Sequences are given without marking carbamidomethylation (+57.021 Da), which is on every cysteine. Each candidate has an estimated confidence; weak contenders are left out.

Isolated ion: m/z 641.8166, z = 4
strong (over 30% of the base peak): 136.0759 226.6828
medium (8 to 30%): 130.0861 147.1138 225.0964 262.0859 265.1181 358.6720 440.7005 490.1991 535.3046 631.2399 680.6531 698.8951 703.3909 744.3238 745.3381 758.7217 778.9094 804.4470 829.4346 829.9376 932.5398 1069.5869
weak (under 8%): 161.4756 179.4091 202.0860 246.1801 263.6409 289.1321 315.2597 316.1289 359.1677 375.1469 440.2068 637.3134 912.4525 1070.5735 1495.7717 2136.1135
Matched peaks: y1 +K 147.1138 | y2 +V 246.1801 | y7 703.3909 | y8 +T 804.4470 | y9 +K 932.5398 | y10 +H 1069.5869 | y10^2 535.3046 | y13^2 +EVV 698.8951 | y14^2 +C 778.9094 | y15^2 +T 829.4346 | b5 631.2399 | b5^2 316.1289 | b6 +L 744.3238 | y1-NH3 130.0861 | a2 265.1181 | p-H2O^4 637.3134 | int. SH 225.0964 | int. TC 262.0859 | int. TCEV 490.1991 | imm. Y 136.0759 | y15^2+i 829.9376
Peptide call: YESHNLYTCEVVHKTSSSPVVK, 0.99
Mods: only the fixed ones; Calculated monoisotopic mass: 2563.2377 Da; Share of listed intensity explained: 59%; Measured neutral mass: 2563.237 Da

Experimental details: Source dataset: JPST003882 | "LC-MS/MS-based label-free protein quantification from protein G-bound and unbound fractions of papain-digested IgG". The material is from Rattus rattus. The proteins underwent trypsin digestion. Fragmentation used: HCD.